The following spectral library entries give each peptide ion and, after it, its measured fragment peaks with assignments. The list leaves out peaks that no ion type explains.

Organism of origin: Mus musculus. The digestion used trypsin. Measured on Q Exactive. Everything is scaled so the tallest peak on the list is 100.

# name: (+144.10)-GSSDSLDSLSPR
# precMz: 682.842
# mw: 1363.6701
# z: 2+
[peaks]
112.087	32 = imm. R-NH3
145.109	58 = whole tag
174.135	60 = a1+
175.119	81 = y1+
202.130	50 = b1+
255.145	100 = y2-NH3+
261.167	24 = a2+
272.088	29 = internal-SSD-H2O
272.172	28 = y2+
290.099	16 = internal-SSD
298.140	30 = internal-DSL-H2O
316.150	18 = internal-DSL
342.176	8 = y3-NH3+
348.200	20 = a3+
358.183	18 = b3-H2O+
376.193	15 = b3+
473.211	11 = b4-H2O+
491.222	84 = b4+
550.257	8 = a5+
559.319	13 = y5+
560.244	28 = b5-H2O+
578.253	27 = b5+
Conf.: 99%

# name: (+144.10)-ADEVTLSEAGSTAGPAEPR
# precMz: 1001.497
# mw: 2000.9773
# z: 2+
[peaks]
112.087	3 = imm. R-NH3
145.109	7 = whole tag
158.092	2 = y1-NH3+
169.097	2 = internal-PA
175.119	15 = y1+
188.151	6 = a1+
216.145	9 = b1+
226.118	1 = internal-AGP
254.161	2 = y2-H2O+
255.145	11 = y2-NH3+
272.171	72 = y2+
298.140	4 = internal-PAE
331.173	56 = b2+
355.161	2 = internal-GPAE
432.221	17 = a3+
460.216	100 = b3+
531.289	16 = a4+
541.273	2 = b4-H2O+
552.277	3 = y5-NH3+
559.284	55 = b4+
569.303	7 = y5+
609.299	4 = y6-NH3+
626.325	12 = y6+
642.321	59 = b5-H2O+
660.332	25 = b5+
697.362	8 = y7+
745.419	2 = a6+
755.405	11 = b6-H2O+
773.416	7 = b6+
798.411	6 = y8+
842.439	7 = b7-H2O+
860.449	5 = b7+
885.442	6 = y9+
942.463	25 = y10+
971.480	5 = b8-H2O+
989.489	2 = b8+
1013.500	31 = y11+
1060.525	4 = b9+
1124.527	3 = y12-H2O+
1142.543	19 = y12+
1211.561	4 = y13-H2O+
1229.574	53 = y13+
1342.658	23 = y14+
1425.693	4 = y15-H2O+
1443.705	45 = y15+
1542.778	9 = y16+
1671.813	3 = y17+
1786.836	3 = y18+
Conf.: 99%